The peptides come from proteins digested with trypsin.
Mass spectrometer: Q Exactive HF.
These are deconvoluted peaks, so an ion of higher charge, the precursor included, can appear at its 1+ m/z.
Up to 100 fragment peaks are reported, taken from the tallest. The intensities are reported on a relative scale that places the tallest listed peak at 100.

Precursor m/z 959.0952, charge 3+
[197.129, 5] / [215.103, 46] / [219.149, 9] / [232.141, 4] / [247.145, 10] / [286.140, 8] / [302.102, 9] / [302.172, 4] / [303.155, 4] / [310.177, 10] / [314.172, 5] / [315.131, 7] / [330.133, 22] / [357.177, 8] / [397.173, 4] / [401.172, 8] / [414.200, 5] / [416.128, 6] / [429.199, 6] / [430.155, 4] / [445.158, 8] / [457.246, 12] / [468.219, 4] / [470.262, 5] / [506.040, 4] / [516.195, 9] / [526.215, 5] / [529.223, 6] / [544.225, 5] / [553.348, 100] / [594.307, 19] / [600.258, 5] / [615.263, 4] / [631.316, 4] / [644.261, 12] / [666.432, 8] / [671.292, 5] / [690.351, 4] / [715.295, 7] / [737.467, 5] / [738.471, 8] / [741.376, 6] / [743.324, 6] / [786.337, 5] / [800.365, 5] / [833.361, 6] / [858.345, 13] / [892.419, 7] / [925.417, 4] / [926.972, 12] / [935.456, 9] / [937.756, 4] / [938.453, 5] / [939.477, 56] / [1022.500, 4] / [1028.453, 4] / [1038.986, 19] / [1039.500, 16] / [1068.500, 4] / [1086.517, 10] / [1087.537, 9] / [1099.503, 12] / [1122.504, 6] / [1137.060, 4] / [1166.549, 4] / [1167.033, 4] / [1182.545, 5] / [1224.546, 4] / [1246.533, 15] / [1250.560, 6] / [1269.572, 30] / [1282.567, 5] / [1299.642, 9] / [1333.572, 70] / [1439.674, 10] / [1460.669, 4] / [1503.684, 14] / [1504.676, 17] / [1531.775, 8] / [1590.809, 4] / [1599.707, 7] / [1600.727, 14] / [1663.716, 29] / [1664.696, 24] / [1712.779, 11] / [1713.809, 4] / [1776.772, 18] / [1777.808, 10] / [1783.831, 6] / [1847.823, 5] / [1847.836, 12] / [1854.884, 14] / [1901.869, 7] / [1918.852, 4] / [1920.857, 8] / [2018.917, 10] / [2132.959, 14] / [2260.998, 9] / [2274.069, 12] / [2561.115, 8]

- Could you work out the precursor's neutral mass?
  M = (m/z − 1.00728) × 3 = 2874.264 Da.

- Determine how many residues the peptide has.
  25 residues.

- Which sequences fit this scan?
  VDVDDAQDVAALC[Carbamidomethyl]GISC[Carbamidomethyl]M[Oxidation]PTFHFYK
Match confidence: almost certain, 99%

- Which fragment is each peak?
  y10 (1333.572), y7 (939.477), b2 (215.103), y10-CH4SO (1269.572), y13 (1663.716), internal DVD (330.133), y4 (594.307), y14 (1776.772), y12+i (1504.676), y9 (1246.533), y18 (2132.959), y12 (1503.684), y16-CH4SO (1854.884), b8 (858.345), y3 (457.246), b11 (1099.503), y8 (1086.517), y2 (310.177), y12-CH4SO (1439.674), y19 (2260.998), internal DDA (302.102), internal DVAA (357.177), internal DVA (286.140), internal DVDD (445.158), y13-CH4SO (1599.707), y16-NH3 (1901.869), internal DAQ (315.131), y15-CH4SO (1783.831), y19-NH3²⁺ (1122.504), b4 (429.199), y5 (741.376), b7 (743.324), y15 (1847.823), y9-CH4SO (1182.545), b5 (544.225), b5-H2O (526.215), b3 (314.172), internal AQDV (414.200), y8-H2O (1068.500), y16 (1918.852), internal DDAQ (430.155), b6 (615.263), y20²⁺ (1166.549), b10 (1028.453)